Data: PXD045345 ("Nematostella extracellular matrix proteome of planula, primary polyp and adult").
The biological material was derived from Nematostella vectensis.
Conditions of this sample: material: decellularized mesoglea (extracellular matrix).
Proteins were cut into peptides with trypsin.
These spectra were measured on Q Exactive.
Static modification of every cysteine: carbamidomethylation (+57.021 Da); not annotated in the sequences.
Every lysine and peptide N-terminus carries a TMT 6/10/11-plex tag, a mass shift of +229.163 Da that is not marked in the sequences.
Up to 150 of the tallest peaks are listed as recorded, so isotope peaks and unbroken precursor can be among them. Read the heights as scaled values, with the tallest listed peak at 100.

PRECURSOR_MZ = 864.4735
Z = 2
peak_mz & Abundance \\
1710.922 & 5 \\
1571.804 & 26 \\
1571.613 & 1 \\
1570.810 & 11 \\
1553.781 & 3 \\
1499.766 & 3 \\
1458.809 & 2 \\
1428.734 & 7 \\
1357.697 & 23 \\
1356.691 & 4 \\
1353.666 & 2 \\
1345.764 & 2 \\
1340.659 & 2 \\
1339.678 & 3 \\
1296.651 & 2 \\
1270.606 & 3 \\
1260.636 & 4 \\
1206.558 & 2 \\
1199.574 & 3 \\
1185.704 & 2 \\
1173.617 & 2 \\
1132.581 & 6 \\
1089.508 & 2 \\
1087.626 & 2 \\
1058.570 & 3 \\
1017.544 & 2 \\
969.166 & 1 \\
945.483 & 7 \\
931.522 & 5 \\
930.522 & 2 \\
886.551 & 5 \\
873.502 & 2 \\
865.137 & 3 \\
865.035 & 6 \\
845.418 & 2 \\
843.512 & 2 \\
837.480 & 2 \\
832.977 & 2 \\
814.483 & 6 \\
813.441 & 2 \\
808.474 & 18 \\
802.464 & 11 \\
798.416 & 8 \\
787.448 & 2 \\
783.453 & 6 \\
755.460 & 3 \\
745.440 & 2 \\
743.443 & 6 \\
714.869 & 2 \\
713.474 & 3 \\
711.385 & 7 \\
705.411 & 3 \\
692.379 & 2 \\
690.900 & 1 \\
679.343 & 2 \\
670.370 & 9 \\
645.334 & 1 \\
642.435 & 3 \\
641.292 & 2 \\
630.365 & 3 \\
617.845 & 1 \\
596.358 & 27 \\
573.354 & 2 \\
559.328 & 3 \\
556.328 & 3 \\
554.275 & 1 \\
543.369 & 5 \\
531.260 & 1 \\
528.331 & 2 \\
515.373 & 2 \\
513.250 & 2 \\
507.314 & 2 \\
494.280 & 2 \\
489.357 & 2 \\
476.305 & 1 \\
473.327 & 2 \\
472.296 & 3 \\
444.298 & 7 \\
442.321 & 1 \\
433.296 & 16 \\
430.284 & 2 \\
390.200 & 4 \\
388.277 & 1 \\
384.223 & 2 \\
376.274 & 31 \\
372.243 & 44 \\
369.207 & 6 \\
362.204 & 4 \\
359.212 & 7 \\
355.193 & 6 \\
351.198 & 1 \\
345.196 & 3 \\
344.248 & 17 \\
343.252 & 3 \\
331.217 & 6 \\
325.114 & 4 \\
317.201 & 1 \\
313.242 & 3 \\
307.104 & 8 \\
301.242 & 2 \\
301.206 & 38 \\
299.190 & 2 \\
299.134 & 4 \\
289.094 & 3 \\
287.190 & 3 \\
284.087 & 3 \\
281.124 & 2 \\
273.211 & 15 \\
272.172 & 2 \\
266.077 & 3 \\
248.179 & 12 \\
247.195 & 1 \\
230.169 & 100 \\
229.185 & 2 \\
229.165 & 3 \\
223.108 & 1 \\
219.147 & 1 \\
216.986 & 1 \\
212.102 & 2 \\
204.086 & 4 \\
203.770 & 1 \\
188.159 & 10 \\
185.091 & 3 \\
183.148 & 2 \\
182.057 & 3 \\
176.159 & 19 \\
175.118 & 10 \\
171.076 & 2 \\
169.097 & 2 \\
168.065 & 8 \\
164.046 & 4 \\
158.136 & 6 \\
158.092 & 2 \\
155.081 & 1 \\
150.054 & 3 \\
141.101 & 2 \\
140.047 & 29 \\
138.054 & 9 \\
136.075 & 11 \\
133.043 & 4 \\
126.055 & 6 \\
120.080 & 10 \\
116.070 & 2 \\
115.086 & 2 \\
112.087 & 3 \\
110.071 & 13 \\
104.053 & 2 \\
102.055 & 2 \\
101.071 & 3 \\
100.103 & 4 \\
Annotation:
- immonium F, 120.080
- immonium Y, 136.075
- tag ion, 230.169
- a1, 273.211
- PSN-H2O internal, 281.124
- PSN internal, 299.134
- b1, 301.206
- a2, 344.248
- b2, 372.243
- y1, 376.274
- y2, 433.296
- a4, 528.331
- b4, 556.328
- y3, 596.358
- b5, 670.370
- y4, 711.385
- a6, 755.460
- b6, 783.453
- y5, 798.416
- b7, 930.522
- y6, 945.483
- b8, 1017.544
- y7, 1058.570
- b9, 1132.581
- y10-NH3, 1339.678
- y10, 1356.691
Match: AAPSNLFSDYGK, probability 0.99
Molecular formula: C73[13C]8H124N16[15N]2O23
Precursor error: +1.7 ppm
Bonds covered: 10 of 11
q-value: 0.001
Protein's organism: Nematostella vectensis
Neutral mass: 1726.932 Da
Order not fixed by the main ion series: P3-S4